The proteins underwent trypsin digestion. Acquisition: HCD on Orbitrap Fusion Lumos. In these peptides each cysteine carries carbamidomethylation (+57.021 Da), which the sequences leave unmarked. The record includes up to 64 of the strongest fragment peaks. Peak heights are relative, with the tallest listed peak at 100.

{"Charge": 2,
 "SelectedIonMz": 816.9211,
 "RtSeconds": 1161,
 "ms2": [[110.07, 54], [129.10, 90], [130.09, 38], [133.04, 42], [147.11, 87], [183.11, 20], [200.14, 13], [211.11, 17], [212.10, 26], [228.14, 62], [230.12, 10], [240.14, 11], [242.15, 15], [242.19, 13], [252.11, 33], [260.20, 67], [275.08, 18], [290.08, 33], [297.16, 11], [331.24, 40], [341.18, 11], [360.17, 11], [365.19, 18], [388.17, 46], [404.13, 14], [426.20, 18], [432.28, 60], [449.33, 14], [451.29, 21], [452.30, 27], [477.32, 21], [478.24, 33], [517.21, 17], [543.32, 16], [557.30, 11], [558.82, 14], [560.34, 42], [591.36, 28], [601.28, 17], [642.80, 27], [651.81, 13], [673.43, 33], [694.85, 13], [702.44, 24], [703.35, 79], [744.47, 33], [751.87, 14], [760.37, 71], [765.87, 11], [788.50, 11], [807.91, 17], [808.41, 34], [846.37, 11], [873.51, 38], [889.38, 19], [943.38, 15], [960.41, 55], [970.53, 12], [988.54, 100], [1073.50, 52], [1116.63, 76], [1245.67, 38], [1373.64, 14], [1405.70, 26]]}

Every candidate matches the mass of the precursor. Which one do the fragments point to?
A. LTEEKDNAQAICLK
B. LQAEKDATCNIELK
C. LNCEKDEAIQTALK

C.

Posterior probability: 99%
Fragment matches:
y(9)+	988.54
y(1)-H2O+	129.10
y(1)+	147.11
y(12)++	703.35
y(10)+	1116.63
y(13)++	760.37
y(2)+	260.20
b(2)+	228.14
y(4)+	432.28
b(8)+	960.41
b(9)+	1073.50
b(3)+	388.17
immonium C(cam)	133.04
y(5)+	560.34
y(3)+	331.24
y(1)-NH3+	130.09
y(11)+	1245.67
y(8)+	873.51
prec-NH3++	808.41
int(CE)	290.08
y(7)+	744.47
y(6)+	673.43
b(11)-H2O++	642.80
y(12)+	1405.70
int(QT-H2O)	212.10
b(7)+	889.38
int(NC)	275.08
prec-H2O++	807.91
b(10)++	601.28
b(4)+	517.21
b(2)-NH3+	211.11
y(5)-NH3+	543.32
b(8)-NH3+	943.38
int(IQ)	242.15
int(NCE)	404.13
y(10)++	558.82
b(12)+	1373.64
y(13)-NH3++	751.87
y(12)-NH3++	694.85
b(11)++	651.81
a(2)+	200.14
y(2)-H2O+	242.19
y(9)-H2O+	970.53
a(3)+	360.17
int(QT)	230.12